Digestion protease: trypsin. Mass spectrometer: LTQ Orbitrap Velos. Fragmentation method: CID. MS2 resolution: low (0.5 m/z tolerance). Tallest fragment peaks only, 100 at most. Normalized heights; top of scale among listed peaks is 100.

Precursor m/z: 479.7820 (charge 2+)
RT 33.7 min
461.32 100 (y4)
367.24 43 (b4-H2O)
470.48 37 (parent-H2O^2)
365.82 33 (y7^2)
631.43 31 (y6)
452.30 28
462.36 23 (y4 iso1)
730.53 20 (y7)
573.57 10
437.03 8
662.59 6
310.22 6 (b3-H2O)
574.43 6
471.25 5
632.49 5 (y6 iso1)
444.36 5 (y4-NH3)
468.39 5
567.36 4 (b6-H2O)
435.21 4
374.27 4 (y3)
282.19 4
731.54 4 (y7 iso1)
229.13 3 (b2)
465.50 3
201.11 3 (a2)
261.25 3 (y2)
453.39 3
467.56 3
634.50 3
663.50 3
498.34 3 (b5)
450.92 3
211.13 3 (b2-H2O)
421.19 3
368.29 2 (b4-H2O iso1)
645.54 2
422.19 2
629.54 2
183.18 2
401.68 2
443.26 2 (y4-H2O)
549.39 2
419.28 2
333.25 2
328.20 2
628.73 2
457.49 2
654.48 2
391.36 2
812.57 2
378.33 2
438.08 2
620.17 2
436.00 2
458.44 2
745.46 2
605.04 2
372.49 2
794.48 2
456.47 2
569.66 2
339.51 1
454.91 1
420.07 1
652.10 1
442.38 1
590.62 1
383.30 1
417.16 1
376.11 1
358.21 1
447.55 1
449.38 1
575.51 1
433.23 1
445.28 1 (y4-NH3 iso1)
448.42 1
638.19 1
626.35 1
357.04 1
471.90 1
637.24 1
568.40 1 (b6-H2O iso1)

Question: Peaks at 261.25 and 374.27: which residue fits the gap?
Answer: Taking the difference yields 113.02, in agreement with leucine or isoleucine (L/I), residue mass 113.08.

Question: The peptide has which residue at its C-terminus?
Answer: Lysine (K)

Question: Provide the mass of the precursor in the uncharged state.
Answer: Applying (m/z − 1.00728) × 2 yields 957.549 Da.

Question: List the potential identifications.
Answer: EVVGLSINK
Assignment confidence: confident

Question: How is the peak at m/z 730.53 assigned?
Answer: The identity of the m/z 730.53 peak is y7: the last 7 residues (VGLSINK), charge 1+.

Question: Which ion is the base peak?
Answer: That peak, m/z 461.32, is y4: the last 4 residues (SINK), charge 1+.